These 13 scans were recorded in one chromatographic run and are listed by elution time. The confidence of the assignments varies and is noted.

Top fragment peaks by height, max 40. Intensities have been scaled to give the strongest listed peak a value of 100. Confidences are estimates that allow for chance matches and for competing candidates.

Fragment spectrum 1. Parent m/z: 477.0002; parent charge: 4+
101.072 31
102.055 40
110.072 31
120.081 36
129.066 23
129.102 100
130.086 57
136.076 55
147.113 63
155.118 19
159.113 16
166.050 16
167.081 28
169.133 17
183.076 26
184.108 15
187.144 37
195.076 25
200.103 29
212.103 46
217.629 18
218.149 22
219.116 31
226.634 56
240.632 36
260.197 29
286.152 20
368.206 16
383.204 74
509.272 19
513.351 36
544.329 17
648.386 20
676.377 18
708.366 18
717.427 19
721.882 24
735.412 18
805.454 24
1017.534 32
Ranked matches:
- ERPPPVPN[Deamidated]PDYEPIRK | very likely
Explained peaks:
- a1, 102.055
- y1-H2O, 129.102
- y1-NH3, 130.086
- imm(Y), 136.076
- y1, 147.113
- b4++, 240.632
- b2, 286.152
- b3, 383.204
- y8++, 509.272
- y4, 513.351
- a6, 648.386
- b6, 676.377
- y6, 805.454
- y8, 1017.534

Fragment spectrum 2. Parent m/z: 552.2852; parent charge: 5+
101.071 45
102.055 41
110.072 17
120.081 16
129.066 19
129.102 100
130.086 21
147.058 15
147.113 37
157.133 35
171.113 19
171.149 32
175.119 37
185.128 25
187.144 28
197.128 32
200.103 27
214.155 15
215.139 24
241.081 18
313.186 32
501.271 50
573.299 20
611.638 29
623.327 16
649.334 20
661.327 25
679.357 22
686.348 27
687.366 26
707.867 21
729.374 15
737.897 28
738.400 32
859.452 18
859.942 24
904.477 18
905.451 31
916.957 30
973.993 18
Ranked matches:
- IAQLEEQLDNETKERQAAC[Carbamidomethyl]KQVR | very likely
Explained peaks:
- imm(Q), 101.071
- imm(E), 102.055
- a2, 157.133
- y1, 175.119
- b2, 185.128
- b3, 313.186
- y14+++, 573.299
- y15+++, 611.638
- y10++, 623.327
- y16+++, 649.334
- y11++, 687.366
- y12++, 737.897
- y12++ isotope, 738.400
- y14++, 859.452
- y15++, 916.957

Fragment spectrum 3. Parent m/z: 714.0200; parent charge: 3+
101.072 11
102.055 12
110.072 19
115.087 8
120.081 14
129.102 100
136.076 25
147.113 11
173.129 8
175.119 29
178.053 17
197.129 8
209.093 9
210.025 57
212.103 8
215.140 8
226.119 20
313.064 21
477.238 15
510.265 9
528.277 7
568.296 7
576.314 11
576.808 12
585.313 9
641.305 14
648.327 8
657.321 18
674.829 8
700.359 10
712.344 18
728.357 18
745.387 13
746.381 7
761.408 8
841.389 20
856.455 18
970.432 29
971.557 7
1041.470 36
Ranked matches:
- RLEEEAKNKAEEAMATYR with an M+1 precursor | very likely
Explained peaks:
- imm(E), 102.055
- imm(Y), 136.076
- y1, 175.119
- b8-NH3++, 477.238
- y4, 510.265
- b4, 528.277
- b10-H2O++, 576.314
- b10-NH3++, 576.808
- b10++, 585.313
- y5, 641.305
- b5, 657.321
- a6, 700.359
- y6, 712.344
- b6, 728.357
- y7, 841.389
- b7, 856.455
- y8, 970.432
- y9, 1041.470

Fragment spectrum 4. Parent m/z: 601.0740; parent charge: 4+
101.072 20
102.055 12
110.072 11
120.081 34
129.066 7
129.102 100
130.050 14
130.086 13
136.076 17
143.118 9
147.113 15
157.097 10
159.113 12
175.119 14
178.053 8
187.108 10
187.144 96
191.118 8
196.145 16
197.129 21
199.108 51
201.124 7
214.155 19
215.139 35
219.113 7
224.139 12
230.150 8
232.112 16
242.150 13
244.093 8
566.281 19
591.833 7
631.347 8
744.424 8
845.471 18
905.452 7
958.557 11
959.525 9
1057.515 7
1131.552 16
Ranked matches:
- TLVSVTKEGLELPEDEEEKKK | toss-up
Explained peaks:
- imm(E), 102.055
- y1-H2O, 129.102
- y1-NH3, 130.086
- y1, 147.113
- a2, 187.144
- b2-H2O, 197.129
- b2, 215.139
- y9++, 566.281
- y7, 905.452
- y9, 1131.552

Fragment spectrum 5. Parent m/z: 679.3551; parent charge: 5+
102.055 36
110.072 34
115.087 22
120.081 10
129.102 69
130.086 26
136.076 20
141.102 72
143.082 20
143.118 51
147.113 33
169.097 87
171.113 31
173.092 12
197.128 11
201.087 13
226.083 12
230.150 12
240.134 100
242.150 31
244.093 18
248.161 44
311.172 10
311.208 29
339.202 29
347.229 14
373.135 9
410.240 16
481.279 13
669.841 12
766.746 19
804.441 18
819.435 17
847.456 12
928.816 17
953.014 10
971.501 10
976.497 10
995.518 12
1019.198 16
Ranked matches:
- PAAVAAENEEIGSHIKHRVQELGHGC[Carbamidomethyl]AALVTK | very likely
Explained peaks:
- imm(E), 102.055
- imm(H), 110.072
- int. AA-CO, 115.087
- y1-H2O, 129.102
- y1-NH3, 130.086
- a2, 141.102
- int. AA, 143.082
- int. AV-CO, 143.118
- y1, 147.113
- b2, 169.097
- int. AV, 171.113
- int. AE-CO, 173.092
- int. AE, 201.087
- int. EN-H2O, 226.083
- y2-H2O, 230.150
- b3, 240.134
- int. AAV, 242.150
- int. EN, 244.093
- y2, 248.161
- a4, 311.208
- b4, 339.202
- y3, 347.229
- int. ENE, 373.135
- b5, 410.240
- b6, 481.279
- y21+++, 766.746
- y22+++, 804.441
- y8, 819.435
- y23+++, 847.456
- y26+++, 971.501
- y10-H2O, 995.518

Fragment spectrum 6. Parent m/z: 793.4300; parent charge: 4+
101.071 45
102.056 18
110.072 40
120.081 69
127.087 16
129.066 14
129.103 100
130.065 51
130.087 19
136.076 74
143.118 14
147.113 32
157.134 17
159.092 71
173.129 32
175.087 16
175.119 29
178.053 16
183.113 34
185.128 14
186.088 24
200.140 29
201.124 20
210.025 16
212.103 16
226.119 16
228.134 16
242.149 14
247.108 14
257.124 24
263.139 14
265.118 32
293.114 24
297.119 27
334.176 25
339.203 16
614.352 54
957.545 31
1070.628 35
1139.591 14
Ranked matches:
- EYVKQTWNLQGQALEQAIISQKPQLEK | toss-up
Explained peaks:
- imm(Q), 101.071
- a1, 102.056
- y1-H2O, 129.103
- y1-NH3, 130.087
- imm(Y), 136.076
- y1, 147.113
- imm(W), 159.092
- int. GQA, 257.124
- a2, 265.118
- b2, 293.114
- int. PQL, 339.203
- y5, 614.352
- y8, 957.545
- y9, 1070.628

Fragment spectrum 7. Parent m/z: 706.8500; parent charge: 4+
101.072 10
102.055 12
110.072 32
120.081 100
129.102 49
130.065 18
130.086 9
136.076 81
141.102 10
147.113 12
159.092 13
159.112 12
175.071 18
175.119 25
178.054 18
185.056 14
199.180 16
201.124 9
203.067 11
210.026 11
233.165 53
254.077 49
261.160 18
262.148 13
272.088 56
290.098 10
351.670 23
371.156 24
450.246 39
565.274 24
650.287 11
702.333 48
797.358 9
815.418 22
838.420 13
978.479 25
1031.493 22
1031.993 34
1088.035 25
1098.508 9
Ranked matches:
- DSSVFILGNTDRPDASAVYLHDFQR with an M+1 precursor | very likely
Explained peaks:
- imm(Q), 101.072
- imm(H), 110.072
- imm(F), 120.081
- imm(Y), 136.076
- a2, 175.071
- y1, 175.119
- b2-H2O, 185.056
- b2, 203.067
- int. FI-CO, 233.165
- int. FI, 261.160
- b3-H2O, 272.088
- b3, 290.098
- y5++, 351.670
- b4-H2O, 371.156
- y3, 450.246
- y4, 565.274
- y5, 702.333
- y6, 815.418
- y7, 978.479
- y18++, 1031.493
- y18++ isotope, 1031.993
- y19++, 1088.035

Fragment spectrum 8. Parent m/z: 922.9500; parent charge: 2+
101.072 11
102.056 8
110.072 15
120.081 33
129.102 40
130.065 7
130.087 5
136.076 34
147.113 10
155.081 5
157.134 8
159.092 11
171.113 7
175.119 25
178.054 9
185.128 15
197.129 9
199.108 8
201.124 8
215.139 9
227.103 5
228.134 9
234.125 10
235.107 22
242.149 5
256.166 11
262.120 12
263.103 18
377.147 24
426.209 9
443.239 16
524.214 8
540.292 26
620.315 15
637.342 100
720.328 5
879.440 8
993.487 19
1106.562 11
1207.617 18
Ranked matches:
- DFNFLTLNNQPPPGNR with an M+1 precursor | very likely
Explained peaks:
- imm(Q), 101.072
- imm(F), 120.081
- int. PG, 155.081
- y1, 175.119
- int. LT-H2O, 197.129
- int. LT, 215.139
- int. LN, 228.134
- int. FN-CO, 234.125
- a2, 235.107
- int. FN, 262.120
- b2, 263.103
- b3, 377.147
- y4-NH3, 426.209
- y4, 443.239
- b4, 524.214
- y5, 540.292
- y6-NH3, 620.315
- y6, 637.342
- b6-H2O, 720.328
- y8, 879.440
- y9, 993.487
- y10, 1106.562
- y11, 1207.617

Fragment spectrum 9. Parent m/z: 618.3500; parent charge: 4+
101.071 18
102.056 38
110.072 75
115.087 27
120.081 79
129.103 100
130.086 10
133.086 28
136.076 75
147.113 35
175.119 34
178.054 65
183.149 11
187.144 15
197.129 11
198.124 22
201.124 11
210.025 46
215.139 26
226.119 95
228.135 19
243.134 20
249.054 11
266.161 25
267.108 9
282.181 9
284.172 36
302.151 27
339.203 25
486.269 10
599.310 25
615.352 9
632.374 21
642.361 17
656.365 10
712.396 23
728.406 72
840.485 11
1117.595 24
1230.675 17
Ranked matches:
- VGLGLGYLELPQINYKLSVEHK | very likely
Explained peaks:
- imm(Q), 101.071
- imm(E), 102.056
- imm(H), 110.072
- a2, 129.103
- y1-NH3, 130.086
- imm(Y), 136.076
- y1, 147.113
- int. PQ-CO, 198.124
- int. LS, 201.124
- int. LE-CO, 215.139
- int. PQ, 226.119
- int. IN, 228.135
- int. LE, 243.134
- y2-H2O, 266.161
- int. EH, 267.108
- y2, 284.172
- int. LPQ, 339.203
- y5, 599.310
- b7-H2O, 642.361
- y6, 712.396
- y12++, 728.406
- y7, 840.485
- y9, 1117.595
- y10, 1230.675

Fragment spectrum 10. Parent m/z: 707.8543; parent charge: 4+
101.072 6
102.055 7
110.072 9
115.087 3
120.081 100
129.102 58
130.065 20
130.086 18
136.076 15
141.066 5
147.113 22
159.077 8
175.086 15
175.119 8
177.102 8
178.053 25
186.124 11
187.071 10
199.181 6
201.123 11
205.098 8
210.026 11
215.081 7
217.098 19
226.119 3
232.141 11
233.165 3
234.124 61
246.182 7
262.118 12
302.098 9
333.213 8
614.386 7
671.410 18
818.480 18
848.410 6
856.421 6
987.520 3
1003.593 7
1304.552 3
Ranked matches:
- NFGEDMDDERLKDLFGKFGPALSVK | very likely
Explained peaks:
- imm(E), 102.055
- imm(F), 120.081
- y1-H2O, 129.102
- y1-NH3, 130.086
- y1, 147.113
- int. GE-CO, 159.077
- int. FG-CO, 177.102
- int. GK, 186.124
- int. GE, 187.071
- int. LS, 201.123
- int. FG, 205.098
- int. GPA, 226.119
- a2, 234.124
- y2, 246.182
- b2, 262.118
- int. GED, 302.098
- y3, 333.213
- y6, 614.386
- y7, 671.410
- y8, 818.480
- y23+++, 856.421
- y10, 1003.593

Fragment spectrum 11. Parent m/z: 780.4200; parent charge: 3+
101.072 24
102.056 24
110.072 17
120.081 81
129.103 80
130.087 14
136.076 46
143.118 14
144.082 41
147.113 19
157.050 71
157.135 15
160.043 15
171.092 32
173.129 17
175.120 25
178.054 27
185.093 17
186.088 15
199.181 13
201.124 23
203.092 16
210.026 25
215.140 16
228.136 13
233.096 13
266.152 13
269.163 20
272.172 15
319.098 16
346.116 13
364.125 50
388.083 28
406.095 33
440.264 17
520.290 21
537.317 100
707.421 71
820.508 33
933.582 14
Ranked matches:
- EMAGDN[Deamidated]KLLGQFTLIGIPPAPR | toss-up
- EMAGDNKLLGQ[Deamidated]FTLIGIPPAPR | toss-up
Explained peaks under the best match:
- imm(Q), 101.072
- a1, 102.056
- imm(F), 120.081
- y1, 175.120
- a2, 233.096
- int. PPA, 266.152
- y5++, 269.163
- y2, 272.172
- y4, 440.264
- y5-NH3, 520.290
- y5, 537.317
- y7, 707.421
- y8, 820.508

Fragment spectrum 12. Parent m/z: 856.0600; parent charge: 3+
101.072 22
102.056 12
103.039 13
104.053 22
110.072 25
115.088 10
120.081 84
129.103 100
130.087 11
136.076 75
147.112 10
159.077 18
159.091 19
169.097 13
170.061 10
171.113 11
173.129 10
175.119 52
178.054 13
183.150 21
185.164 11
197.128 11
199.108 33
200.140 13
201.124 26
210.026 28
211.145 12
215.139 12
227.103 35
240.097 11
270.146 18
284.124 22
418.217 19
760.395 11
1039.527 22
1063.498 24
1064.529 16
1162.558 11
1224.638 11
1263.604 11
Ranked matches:
- DAPEGGFDAIMQATVC[Carbamidomethyl]DEKIGWR | very likely
Explained peaks:
- imm(Q), 101.072
- imm(E), 102.056
- imm(M), 104.053
- imm(F), 120.081
- a2, 159.077
- imm(W), 159.091
- y1, 175.119
- b3, 284.124
- y3, 418.217
- y8, 1063.498
- y9, 1162.558
- y10, 1263.604

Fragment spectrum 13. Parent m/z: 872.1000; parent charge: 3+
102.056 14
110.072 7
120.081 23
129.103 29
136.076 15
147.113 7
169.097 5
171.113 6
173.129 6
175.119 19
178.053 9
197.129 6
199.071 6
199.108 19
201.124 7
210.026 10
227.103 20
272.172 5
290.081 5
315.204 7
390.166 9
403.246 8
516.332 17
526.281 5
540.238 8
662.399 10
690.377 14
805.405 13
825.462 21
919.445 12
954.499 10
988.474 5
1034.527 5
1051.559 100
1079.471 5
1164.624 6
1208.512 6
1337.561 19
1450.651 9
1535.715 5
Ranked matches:
- [Carbamyl]-RVFIMDNC[Carbamidomethyl]EELIPEYLNFIR | near certain
Explained peaks:
- imm(E), 102.056
- imm(F), 120.081
- imm(Y), 136.076
- y1, 175.119
- int. PE-CO, 199.108
- int. PE, 227.103
- int. C[Carbamidomethyl]E, 290.081
- int. PEY, 390.166
- y8++, 526.281
- b8++, 540.238
- y5, 662.399
- b5, 690.377
- b6, 805.405
- y6, 825.462
- b7, 919.445
- y7, 954.499
- y8-NH3, 1034.527
- y8, 1051.559
- b8, 1079.471
- y9, 1164.624
- b9, 1208.512
- b10, 1337.561
- b11, 1450.651

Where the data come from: Sample from Homo sapiens. Conditions of this sample: material: peripheral blood mononuclear cells; treatment: inflammatory stimulation; extract: cytoplasmic protein fraction; method: Q Exactive, shotgun LC-MS/MS. Protease used: trypsin. Fragmentation = HCD.